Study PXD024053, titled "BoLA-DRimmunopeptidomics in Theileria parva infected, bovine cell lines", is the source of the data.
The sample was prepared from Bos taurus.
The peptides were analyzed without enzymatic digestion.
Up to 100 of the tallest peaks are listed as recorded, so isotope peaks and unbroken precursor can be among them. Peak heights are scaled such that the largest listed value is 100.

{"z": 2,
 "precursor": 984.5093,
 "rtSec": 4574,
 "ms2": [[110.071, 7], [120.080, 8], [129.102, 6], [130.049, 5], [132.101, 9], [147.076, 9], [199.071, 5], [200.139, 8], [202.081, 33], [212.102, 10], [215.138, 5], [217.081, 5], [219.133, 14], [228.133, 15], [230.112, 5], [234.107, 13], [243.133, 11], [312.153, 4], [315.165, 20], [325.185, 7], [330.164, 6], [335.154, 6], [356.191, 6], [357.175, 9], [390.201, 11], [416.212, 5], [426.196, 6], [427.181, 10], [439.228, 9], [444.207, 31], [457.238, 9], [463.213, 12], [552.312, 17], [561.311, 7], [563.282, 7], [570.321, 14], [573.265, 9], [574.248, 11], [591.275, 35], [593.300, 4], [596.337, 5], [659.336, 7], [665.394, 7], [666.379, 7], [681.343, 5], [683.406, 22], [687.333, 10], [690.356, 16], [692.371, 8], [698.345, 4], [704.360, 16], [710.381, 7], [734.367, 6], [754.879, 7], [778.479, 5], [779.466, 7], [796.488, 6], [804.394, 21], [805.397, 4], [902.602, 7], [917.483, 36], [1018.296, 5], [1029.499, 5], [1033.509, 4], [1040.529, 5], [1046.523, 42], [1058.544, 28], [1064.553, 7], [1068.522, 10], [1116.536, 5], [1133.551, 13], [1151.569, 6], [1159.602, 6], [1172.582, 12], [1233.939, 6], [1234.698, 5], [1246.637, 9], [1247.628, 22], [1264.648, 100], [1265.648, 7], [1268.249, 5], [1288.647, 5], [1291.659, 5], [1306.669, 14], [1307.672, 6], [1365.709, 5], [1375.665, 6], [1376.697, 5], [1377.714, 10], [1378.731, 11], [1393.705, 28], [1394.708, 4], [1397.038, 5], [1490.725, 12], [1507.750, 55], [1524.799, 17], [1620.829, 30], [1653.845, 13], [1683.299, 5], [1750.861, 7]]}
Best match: SNLEFIPVHNLENLESL, near certain
Molecular formula: C88H138N22O29; Calculated monoisotopic mass: 1967.0000 Da; Protein: CD180 antigen (CD180, F1MFI2); Precursor neutral mass: 1967.004 Da; Residues the ladder does not order: S1-N2, P7-V8, H9-N10, L11-E12
Identified fragments:
m/z 110.071: imm H
m/z 120.080: imm F
m/z 132.101: y1
m/z 199.071: internal ES-H2O
m/z 202.081: b2
m/z 215.138: internal LE-CO
m/z 217.081: internal ES
m/z 219.133: y2
m/z 243.133: internal LE
m/z 315.165: b3
m/z 330.164: y3-H2O
m/z 357.175: internal NLE
m/z 390.201: internal LEF
m/z 416.212: a4
m/z 426.196: b4-H2O
m/z 427.181: b4-NH3
m/z 444.207: b4
m/z 561.311: internal PVHNL
m/z 563.282: a5
m/z 573.265: b5-H2O
m/z 574.248: b5-NH3
m/z 591.275: b5
m/z 687.333: b6-NH3
m/z 690.356: internal PVHNLE
m/z 704.360: b6
m/z 1068.522: y9
m/z 1151.569: b10
m/z 1247.628: b11-NH3
m/z 1365.709: a12
m/z 1393.705: b12
m/z 1394.708: b12 iso1
m/z 1490.725: b13-NH3
m/z 1507.750: b13
m/z 1524.799: y13
m/z 1620.829: b14
m/z 1653.845: y14
Probable second peptide in the scan: NIQTLLINPNIATVQTSQ [z=2] - y1 147.076, b2 228.133, y2 234.107, y3 335.154, b3 356.191, b4 457.238, y4 463.213, b5 570.321, b6 683.406, y7 734.367, b7 796.488, y10 1058.544, y11 1172.582